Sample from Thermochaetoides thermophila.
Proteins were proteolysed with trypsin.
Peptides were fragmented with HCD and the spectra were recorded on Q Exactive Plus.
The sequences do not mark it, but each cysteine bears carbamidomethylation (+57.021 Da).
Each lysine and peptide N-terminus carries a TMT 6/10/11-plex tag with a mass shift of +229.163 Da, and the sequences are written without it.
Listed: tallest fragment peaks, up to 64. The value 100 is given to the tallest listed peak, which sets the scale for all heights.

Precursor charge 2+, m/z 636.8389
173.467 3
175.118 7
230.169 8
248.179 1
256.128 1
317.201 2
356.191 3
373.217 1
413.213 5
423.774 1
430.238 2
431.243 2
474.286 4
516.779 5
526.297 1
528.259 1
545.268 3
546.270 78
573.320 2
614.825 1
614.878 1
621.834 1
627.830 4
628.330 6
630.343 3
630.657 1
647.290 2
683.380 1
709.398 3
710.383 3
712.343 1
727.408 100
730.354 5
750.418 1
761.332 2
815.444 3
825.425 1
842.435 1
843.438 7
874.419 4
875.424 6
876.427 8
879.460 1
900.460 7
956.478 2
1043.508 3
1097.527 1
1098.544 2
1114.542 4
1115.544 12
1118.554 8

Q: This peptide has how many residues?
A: Peptide length = 10 residues.

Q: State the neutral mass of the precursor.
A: Computed: 1271.663 Da. Method: (m/z − 1.00728) × 2.

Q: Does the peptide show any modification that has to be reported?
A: No reportable modification.

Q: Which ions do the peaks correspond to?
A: y1 +R (175.118) | y3 +PT (373.217) | y4 +G (430.238) | y7 +PSL (727.408) | y8 +D (842.435) | y9 +N (956.478) | b1 +S (317.201) | b2 +N (431.243) | b3 +D (546.270) | b5 +PS (730.354) | b6 +L (843.438) | b7 +G (900.460) | y3-NH3 (356.191) | y4-NH3 (413.213) | y5-NH3 (526.297) | y7-H2O (709.398) | y7-NH3 (710.383) | b3-H2O (528.259) | b5-H2O (712.343) | b6-H2O (825.425) | a6 (815.444) | parent-H2O(2+) (627.830) | parent-NH3(2+) (628.330) | internal GPT (256.128) | tag ion (230.169)

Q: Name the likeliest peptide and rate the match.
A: SNDPSLGPTR 99%

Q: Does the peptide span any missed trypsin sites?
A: There are none.

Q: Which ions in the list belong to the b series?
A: b1, b2, b3, b5, b6 and b7.

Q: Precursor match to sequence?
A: The calculated m/z comes out at 636.8409, for an error of -3.2 ppm.